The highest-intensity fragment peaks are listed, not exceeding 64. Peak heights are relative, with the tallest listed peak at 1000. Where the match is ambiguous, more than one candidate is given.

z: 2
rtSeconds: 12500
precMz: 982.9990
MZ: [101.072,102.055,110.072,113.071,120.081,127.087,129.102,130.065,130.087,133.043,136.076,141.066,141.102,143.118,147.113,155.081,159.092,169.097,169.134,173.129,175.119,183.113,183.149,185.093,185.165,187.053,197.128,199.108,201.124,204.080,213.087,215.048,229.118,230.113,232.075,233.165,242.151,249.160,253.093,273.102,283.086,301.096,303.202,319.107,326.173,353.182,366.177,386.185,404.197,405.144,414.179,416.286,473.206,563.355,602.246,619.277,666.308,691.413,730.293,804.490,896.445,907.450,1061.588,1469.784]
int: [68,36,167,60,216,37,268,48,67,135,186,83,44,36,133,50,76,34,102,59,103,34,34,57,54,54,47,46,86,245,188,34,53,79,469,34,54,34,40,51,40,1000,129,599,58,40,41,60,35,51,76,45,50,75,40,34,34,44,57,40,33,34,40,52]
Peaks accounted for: 147.11 is y1; 303.20 is y3; 416.29 is y4; 563.36 is y5; 691.41 is y6; 804.49 is y7; 1061.59 is y9; 232.08 is b2; 319.11 is b3; 129.10 is y1-H2O; 130.09 is y1-NH3; 301.10 is b3-H2O; 414.18 is b4-H2O; 133.04 is a1; 204.08 is a2; 173.13 is int. SI-CO; 183.11 is int. SI-H2O; 185.09 is int. PD-CO; 201.12 is int. SI; 213.09 is int. PD; 229.12 is int. DI; 242.15 is int. QL; 326.17 is int. IPD; 405.14 is int. M[Oxidation]EQ; 473.21 is int. PDIM[Oxidation]; 602.25 is int. PDIM[Oxidation]E; 101.07 is Imm-Q; 102.06 is Imm-E; 120.08 is Imm-F
Ranking:
- C[Carbamidomethyl]ASIPDIM[Oxidation]EQLQFIGVK (prob. 99%)
Theoretical neutral mass: 1963.9747 Da | Mass error: +4.4 ppm | From protein: DBH-like monooxygenase protein 1 (MOXD1, Q6UVY6) | Position in protein: 480-496 | Order not fixed by the main ion series: C1-A2, I4-M8, E9-Q10, G15-V16

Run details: Species sampled: Homo sapiens. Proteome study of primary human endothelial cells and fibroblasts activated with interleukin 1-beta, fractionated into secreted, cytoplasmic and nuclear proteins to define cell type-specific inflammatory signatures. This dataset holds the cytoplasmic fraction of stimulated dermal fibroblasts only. Protease used: trypsin. Spectra were acquired by HCD fragmentation.